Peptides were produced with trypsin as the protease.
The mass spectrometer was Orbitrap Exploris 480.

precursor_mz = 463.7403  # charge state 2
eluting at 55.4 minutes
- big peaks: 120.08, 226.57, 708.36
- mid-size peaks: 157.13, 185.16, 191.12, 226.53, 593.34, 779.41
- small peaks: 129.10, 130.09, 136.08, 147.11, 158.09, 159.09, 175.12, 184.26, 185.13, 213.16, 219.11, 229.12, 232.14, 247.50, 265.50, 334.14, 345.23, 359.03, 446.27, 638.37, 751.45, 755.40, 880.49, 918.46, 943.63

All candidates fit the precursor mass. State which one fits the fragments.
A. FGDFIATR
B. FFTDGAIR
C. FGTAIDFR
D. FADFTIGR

Result: D, FADFTIGR. Count the b and y ions that match: 2 for A, 2 for B, 2 for C and 9 for D.

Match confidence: near certain, 99%
Interpreted peaks: 120.08 = imm. F, 158.09 = y1-NH3, 175.12 = y1, 191.12 = a2, 219.11 = b2, 232.14 = y2, 334.14 = b3, 345.23 = y3, 446.27 = y4, 593.34 = y5, 708.36 = y6, 779.41 = y7